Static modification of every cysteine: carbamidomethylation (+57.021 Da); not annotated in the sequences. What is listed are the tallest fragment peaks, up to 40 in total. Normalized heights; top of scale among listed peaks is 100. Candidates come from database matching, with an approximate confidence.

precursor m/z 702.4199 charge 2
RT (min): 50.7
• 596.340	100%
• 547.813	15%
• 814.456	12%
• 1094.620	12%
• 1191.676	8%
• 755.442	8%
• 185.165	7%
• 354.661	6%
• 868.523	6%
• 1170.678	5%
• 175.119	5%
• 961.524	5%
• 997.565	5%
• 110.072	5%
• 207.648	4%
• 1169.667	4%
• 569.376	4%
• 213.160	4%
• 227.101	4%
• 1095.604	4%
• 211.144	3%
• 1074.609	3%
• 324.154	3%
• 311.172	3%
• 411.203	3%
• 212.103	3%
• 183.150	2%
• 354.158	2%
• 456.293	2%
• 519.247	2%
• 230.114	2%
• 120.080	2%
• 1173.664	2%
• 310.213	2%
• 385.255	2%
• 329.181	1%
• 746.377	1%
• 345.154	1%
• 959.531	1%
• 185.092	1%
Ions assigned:
175.119 y1
183.150 internal-IP-CO
185.165 a2
211.144 internal-IP
213.160 b2
227.101 internal-PE
310.213 b3
324.154 internal-PPE
385.255 y3
456.293 y4
547.813 y10²⁺
569.376 y5
596.340 y11²⁺
755.442 y7
868.523 y8
997.565 y9
1094.620 y10
1173.664 y11-H2O
1191.676 y11
Proposed peptides:
#1 VIPPELGELAPLR (firm, 99%)
Chemical formula: C65H110N16O18
Calculated mass: 1402.8184 Da
Matched intensity: 73%
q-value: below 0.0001
Precursor neutral mass: 1402.825 Da

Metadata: Sample source (organism): Amycolatopsis mediterranei S699. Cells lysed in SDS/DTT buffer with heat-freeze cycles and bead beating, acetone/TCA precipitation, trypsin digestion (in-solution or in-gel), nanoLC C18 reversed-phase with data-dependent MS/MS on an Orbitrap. The sample: material: cells. Enzyme: trypsin. MS/MS acquired on Q Exactive.